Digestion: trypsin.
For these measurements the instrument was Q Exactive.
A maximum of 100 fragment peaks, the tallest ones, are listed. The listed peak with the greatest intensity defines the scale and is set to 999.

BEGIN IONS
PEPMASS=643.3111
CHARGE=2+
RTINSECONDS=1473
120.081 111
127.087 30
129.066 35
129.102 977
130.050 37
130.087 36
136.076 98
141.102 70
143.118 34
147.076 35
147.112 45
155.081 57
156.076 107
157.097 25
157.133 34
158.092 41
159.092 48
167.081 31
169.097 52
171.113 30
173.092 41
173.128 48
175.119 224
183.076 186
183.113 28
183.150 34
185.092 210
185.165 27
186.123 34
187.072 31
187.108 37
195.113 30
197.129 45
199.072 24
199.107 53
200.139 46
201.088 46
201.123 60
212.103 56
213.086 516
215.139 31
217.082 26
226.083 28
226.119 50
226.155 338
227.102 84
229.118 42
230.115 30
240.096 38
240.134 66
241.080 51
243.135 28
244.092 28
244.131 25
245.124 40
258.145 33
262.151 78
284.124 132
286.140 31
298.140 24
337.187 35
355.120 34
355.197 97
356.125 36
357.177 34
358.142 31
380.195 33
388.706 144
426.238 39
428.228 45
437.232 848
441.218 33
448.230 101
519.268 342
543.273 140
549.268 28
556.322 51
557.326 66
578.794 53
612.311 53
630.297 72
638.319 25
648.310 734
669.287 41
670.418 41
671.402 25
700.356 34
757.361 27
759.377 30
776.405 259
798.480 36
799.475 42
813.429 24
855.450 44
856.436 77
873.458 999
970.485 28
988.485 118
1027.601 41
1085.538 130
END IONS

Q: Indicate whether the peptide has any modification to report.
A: Yes: acetylation on the N-terminus.

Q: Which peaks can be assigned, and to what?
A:
y1 +R 175.119
y2 +S 262.151
y3 +W 448.230
y4 +A 519.268
y5 +E 648.310
y6 +K 776.405
y6^2 388.706
y7 +P 873.458
y7^2 437.232
y8 +D 988.485
y9 +P 1085.538
y9^2 543.273
y10^2 +A 578.794
b1 +[Acetyl]-S 130.050
b2 +A 201.088
b3 +P 298.140
b6 +DPK 638.319
y1-NH3 158.092
y2-NH3 245.124
y5-H2O 630.297
y6-NH3 759.377
y6-NH3^2 380.195
y7-H2O 855.450
y7-NH3 856.436
y7-H2O^2 428.228
b2-H2O 183.076
a2 173.092
AP-CO internal 141.102
AP internal 169.097
PD-CO internal 185.092
PD internal 213.086
PK internal 226.155
KE-H2O internal 240.134
KE internal 258.145
APD internal 284.124
PKE-H2O internal 337.187
PKE internal 355.197
PKEA internal 426.238
PKEAW internal 612.311
imm W 159.092

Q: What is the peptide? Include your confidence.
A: [Acetyl]-SAPDPKEAWSR
Match confidence: 99%
Could also be: none in contention

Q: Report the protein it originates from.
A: Prohibitin (AA0117_g5155, A0A177DIE6, Alternaria alternata), residues 2 to 12.

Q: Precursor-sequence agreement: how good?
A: We calculate m/z 643.3122, so the error is -1.7 ppm.

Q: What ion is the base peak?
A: The peak at m/z 873.458 is assigned to y7, which represents the last 7 residues (PKEAWSR), charge 1+.